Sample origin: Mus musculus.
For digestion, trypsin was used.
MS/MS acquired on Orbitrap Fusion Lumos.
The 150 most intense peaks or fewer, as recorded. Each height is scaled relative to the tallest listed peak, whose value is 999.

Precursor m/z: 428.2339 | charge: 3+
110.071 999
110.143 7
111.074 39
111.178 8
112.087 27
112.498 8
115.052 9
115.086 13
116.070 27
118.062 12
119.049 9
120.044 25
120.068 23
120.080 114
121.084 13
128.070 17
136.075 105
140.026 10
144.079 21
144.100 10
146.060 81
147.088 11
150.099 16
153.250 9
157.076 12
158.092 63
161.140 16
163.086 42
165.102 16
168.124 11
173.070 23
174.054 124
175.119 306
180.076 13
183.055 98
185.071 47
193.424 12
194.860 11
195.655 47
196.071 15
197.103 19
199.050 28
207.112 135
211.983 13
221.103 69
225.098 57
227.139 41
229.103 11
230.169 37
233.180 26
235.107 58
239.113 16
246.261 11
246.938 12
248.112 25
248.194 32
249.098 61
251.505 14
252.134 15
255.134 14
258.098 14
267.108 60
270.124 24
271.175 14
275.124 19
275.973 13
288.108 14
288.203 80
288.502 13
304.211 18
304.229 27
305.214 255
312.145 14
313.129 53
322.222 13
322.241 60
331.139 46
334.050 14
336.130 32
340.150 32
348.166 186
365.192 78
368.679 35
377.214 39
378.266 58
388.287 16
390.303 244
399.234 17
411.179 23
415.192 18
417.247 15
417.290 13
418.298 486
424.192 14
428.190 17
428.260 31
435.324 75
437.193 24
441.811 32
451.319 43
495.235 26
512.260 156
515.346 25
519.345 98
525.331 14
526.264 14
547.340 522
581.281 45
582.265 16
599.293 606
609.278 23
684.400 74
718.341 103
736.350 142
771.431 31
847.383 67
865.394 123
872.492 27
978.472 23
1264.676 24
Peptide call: (tmtpro)-IEHSFW(kyn)R
Confidence: 90%
Modifications: a TMTpro tag on the N-terminus and oxidation to kynurenine on W6 | Elemental formula: C53[13C]7H88N14[15N]2O15 | Mass error: +0.6 ppm | Explained intensity: 70% | Organism: Mus musculus | Observed mass: 1281.680 Da | Order taken from the database: none
Explained peaks: immonium H 110.07 | immonium H 13C 111.07 | immonium R-NH3 112.09 | immonium F 120.08 | immonium F 13C 121.08 | y1-NH3 158.09 | y1 175.12 | internal HS-CO 197.10 | internal SF-CO 207.11 | internal HS 225.10 | internal SF 235.11 | internal EH-CO 239.11 | internal EH-H2O 249.10 | internal EH 267.11 | tag ion 305.21 | y2-NH3 348.17 | y2 365.19 | y5++ 368.68 | b4-H2O++ 377.21 | a1 390.30 | b1 418.30 | y6-H2O++ 424.19 | y3-NH3 495.24 | y3 512.26 | a2 519.35 | b2 547.34 | y4-H2O 581.28 | y4-NH3 582.27 | y4 599.29 | b3 684.40 | y5-H2O 718.34 | y5 736.35 | b4 771.43 | y6-H2O 847.38 | y6 865.39